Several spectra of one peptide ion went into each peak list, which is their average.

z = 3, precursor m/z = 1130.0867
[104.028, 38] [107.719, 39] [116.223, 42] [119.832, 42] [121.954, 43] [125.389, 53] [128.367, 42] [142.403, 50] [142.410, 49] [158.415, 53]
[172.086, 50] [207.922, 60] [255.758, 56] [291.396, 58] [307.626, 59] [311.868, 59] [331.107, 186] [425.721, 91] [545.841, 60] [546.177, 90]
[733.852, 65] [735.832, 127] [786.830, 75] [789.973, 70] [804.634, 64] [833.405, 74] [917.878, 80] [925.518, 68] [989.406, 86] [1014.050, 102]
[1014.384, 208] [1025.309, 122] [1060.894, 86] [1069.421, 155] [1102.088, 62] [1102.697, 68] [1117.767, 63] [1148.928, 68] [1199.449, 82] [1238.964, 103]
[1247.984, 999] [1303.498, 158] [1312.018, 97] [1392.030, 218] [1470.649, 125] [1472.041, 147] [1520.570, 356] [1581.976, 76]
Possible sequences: {"C[+57.0215]STPC[+57.0215]C[+57.0215]QPTC[+57.0215]C[+57.0215]GSSC[+57.0215]DQSSSC[+57.0215]APVYC[+57.0215]RR": "good"}
Bonds covered: 9 of 27
Taxon: Homo sapiens
Order taken from the database: C1-T3, C10-D16, Q17-A22, P23-R28
Fragment annotation:
1247.98  y21 2+
1520.57  y25 2+
1392.03  y23 2+
1014.38  y25 3+ iso1
331.11  b3-H2O
1303.50  y22-NH3 2+
1472.04  y24 2+
735.83  y12 2+
1470.65  y12
1014.05  y25 3+
1312.02  y22 2+
425.72  y6 2+
546.18  int(PC[+57.0215]C[+57.0215]Q)
1199.45  y20 2+
833.41  y6-NH3
1148.93  y19 2+

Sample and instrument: Origin (species): Homo sapiens. Fragmentation type: HCD.